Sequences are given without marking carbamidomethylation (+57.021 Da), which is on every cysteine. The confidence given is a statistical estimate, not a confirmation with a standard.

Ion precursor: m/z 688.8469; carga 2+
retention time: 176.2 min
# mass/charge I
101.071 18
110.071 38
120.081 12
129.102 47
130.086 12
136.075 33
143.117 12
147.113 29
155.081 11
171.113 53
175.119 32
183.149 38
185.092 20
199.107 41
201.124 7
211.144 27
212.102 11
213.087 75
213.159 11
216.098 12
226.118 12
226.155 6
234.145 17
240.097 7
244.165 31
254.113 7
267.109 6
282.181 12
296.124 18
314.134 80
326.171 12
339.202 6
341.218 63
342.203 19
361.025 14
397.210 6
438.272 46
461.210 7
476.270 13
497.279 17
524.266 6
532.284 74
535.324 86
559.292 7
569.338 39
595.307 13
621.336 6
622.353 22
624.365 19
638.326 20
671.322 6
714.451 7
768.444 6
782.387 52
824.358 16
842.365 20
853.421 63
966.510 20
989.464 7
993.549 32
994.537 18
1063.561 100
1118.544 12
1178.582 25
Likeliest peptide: TPDPLACSPPPPK 0.99
Modified residues: only the fixed ones; Molecular formula: C61H97N15O19S; Precursor error: -1.0 ppm; Intensity explained: 70%; Precursor neutral mass: 1375.679 Da
What each peak is:
y10 1063.561
y5 535.324
b3 314.134
internal PD 213.087
y10++ 532.284
y3 341.218
y8 853.421
a2 171.113
y7 782.387
y1-H2O 129.102
y4 438.272
b2 199.107
internal PL-CO 183.149
y2 244.165
y1 147.113
internal PL 211.144
y11 1178.582
y6 622.353
internal SP 185.092
y12++ 638.326
b8 842.365
y9 966.510
b3-H2O 296.124
b8-H2O 824.358
b6 595.307
internal PLA 282.181
y1-NH3 130.086
internal DPL 326.171
y2-H2O 226.155
b5 524.266
internal DPLA 397.210

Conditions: The biological source of the sample is Homo sapiens. The sample: material: ejaculated spermatozoa. Note that fragmentation was by HCD.